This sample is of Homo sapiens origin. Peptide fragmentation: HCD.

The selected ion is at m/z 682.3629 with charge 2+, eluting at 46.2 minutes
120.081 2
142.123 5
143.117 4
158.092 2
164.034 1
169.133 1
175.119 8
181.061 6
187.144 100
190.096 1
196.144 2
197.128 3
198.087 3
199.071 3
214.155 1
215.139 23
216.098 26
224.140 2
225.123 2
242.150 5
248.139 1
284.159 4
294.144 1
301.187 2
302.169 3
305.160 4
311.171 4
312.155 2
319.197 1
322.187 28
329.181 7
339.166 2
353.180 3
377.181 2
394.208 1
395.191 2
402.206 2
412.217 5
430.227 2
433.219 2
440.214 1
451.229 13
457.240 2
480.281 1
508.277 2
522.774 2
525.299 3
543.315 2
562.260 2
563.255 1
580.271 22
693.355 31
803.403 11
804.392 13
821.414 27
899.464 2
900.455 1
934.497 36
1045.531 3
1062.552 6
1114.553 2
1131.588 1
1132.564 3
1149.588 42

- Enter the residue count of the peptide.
  Length: 11 residues.

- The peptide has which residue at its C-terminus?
  R, that is, arginine.

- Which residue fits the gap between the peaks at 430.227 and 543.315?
  The interval measures 113.088 and matches leucine or isoleucine (L/I), residue mass 113.084.

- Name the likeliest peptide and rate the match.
  #1 TISQLQIEEFR: 99%

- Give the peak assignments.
  175.12  y1
322.19  y2
451.23  y3
580.27  y4
693.36  y5
821.41  y6
934.50  y7
1062.55  y8
1149.59  y9
215.14  b2
302.17  b3
430.23  b4
543.32  b5
158.09  y1-NH3
305.16  y2-NH3
433.22  y3-H2O
562.26  y4-H2O
803.40  y6-H2O
804.39  y6-NH3
402.21  y6-H2O++
1045.53  y8-NH3
522.77  y8-H2O++
1132.56  y9-NH3
197.13  b2-H2O
284.16  b3-H2O
412.22  b4-H2O
525.30  b5-H2O
187.14  a2
198.09  internal SQ-H2O
214.16  internal QL-CO
216.10  internal SQ
242.15  internal QL
311.17  internal ISQ-H2O
329.18  internal ISQ
457.24  internal SQLQ
120.08  imm. F

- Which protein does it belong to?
  Carbonic anhydrase-related protein (CA8, P35219), residues 241 to 251.

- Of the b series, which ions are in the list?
  b2, b3, b4 and b5.